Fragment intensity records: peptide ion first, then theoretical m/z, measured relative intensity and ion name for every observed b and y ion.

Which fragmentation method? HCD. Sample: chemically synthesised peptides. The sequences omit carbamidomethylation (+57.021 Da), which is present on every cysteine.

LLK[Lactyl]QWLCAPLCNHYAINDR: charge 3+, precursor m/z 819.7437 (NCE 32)
175.119 100 y1
227.175 19 b2
290.146 5 y2
404.189 19 y3
427.292 59 b3
517.273 8 y4
588.310 41 y5
751.373 23 y6
854.513 1 b6
888.432 3 y7
1002.475 18 y8
1085.581 2 b8
1182.634 2 b9

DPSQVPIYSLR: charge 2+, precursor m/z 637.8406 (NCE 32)
175.119 25 y1
213.087 10 b2
288.203 6 y2
300.119 10 b3
374.721 2 y6^2
375.235 7 y3
424.255 1 y7^2
428.178 19 b4
488.285 1 y8^2
527.246 17 b5
538.298 7 y4
651.382 3 y5
737.383 1 b7
748.435 100 y6
847.504 13 y7
900.446 1 b8
975.562 3 y8
1062.594 3 y9
1100.562 1 b10
1159.647 1 y10

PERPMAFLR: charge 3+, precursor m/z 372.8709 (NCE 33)
175.119 87 y1
192.106 12 b3^2
227.103 13 b2
240.632 12 b4^2
288.203 22 y2
306.152 3 b5^2
367.705 12 y6^2
383.204 12 b3
435.271 34 y3
445.755 45 y7^2
506.309 51 y4
510.276 100 y8^2
611.297 7 b5
637.349 17 y5
682.334 8 b6
734.402 79 y6
829.403 3 b7

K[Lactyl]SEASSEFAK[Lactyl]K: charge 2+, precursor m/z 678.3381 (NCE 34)
147.113 83 y1
288.155 64 b2
347.229 68 y2
417.198 52 b3
418.266 39 y3
565.334 41 y4
694.377 19 y5
781.409 35 y6
791.342 100 b7
868.441 48 y7
939.478 68 y8
1068.521 73 y9
1155.553 71 y10

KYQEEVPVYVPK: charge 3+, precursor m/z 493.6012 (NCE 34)
147.113 47 y1
244.166 100 y2
292.166 14 b2
343.234 12 y3
351.713 30 y6^2
420.224 21 b3
506.297 25 y4
549.267 10 b4
605.366 17 y5
678.309 46 b5
702.419 49 y6
777.378 19 b6

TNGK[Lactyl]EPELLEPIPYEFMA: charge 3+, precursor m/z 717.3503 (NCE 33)
221.095 70 y2
473.235 30 b4
602.278 70 b5
757.323 62 y6
828.373 69 b7
941.457 100 b8
1054.542 42 b9
1183.584 55 b10
1393.721 36 b12

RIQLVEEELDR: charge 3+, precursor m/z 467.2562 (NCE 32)
175.119 53 y1
199.629 7 b3^2
202.119 1 y3^2
256.171 5 b4^2
266.640 1 y4^2
270.192 7 b2
290.146 19 y2
305.705 1 b5^2
398.251 58 b3
403.230 35 y3
511.335 100 b4
532.273 26 y4
610.404 31 b5
613.325 1 b10^2
661.315 43 y5
739.446 16 b6
790.358 64 y6
868.489 5 b7
889.426 6 y7
997.531 6 b8